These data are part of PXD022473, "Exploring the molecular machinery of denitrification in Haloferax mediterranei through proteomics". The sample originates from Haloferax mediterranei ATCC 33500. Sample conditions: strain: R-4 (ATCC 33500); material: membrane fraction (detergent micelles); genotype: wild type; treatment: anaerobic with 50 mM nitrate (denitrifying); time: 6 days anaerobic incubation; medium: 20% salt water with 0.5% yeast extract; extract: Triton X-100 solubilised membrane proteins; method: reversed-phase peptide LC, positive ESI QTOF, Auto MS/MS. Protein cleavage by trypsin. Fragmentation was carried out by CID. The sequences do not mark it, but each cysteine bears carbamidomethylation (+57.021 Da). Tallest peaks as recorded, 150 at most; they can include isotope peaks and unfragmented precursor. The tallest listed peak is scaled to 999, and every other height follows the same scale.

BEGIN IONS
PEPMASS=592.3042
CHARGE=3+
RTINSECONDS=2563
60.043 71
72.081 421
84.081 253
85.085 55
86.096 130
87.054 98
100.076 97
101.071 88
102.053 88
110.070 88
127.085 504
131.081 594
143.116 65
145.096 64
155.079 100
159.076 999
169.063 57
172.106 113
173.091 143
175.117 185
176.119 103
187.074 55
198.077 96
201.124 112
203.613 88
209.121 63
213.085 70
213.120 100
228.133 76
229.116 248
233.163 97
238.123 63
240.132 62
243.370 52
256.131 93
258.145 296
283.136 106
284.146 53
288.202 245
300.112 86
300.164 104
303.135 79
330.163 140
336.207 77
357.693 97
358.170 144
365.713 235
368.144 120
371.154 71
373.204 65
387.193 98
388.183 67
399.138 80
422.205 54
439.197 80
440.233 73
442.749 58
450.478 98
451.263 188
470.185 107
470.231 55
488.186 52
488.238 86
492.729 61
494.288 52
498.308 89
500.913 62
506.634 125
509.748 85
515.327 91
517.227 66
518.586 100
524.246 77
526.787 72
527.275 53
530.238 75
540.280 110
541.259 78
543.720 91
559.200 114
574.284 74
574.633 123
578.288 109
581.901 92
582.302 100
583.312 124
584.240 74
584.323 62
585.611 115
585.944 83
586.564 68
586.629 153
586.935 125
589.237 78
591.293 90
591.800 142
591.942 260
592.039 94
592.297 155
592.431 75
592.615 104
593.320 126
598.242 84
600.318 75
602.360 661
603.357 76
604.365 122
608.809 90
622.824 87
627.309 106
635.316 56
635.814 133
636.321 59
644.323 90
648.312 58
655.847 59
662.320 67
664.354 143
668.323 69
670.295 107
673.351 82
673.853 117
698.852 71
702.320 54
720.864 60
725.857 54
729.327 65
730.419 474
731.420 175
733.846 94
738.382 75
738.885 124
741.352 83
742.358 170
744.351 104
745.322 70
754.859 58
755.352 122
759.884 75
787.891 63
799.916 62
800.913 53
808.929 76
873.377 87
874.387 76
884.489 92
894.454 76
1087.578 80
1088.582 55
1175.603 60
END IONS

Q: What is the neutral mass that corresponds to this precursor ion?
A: 1773.891 Da; that is (m/z − 1.00728) times 3.

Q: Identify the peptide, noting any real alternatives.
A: SAVETAEGEK[Carbamyl]QSNIIR
Estimated confidence: 90%
Not ruled out: none close

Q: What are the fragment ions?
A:
60.04: a1
72.08: Imm-V
86.10: Imm-L/I
87.05: Imm-N
101.07: Imm-Q
131.08: a2
145.10: internal TA-CO
155.08: internal TA-H2O
159.08: b2
173.09: internal TA
175.12: y1
201.12: internal VE-CO
228.13: internal NI
229.12: internal VE
240.13: b3-H2O
258.15: b3
288.20: y2
300.16: internal K[Carbamyl]Q
330.16: internal VET
358.17: internal GEK[Carbamyl]
365.71: y6^2
387.19: b4
442.75: y7-NH3^2
451.26: y7^2
470.23: b5-H2O
488.24: b5
498.31: y4-NH3
515.33: y4
541.26: b6-H2O
586.63: parent-NH3^3
592.30: parent^3
602.36: y5
608.81: y10^2
635.81: y11-NH3^2
636.32: y11-NH3^2 13C
644.32: y11^2
670.30: b7-H2O
730.42: y6
731.42: y6 13C
744.35: b14^2
745.32: b8
799.92: y14-H2O^2
808.93: y14^2
884.49: y7-NH3
1087.58: y9
1088.58: y9 13C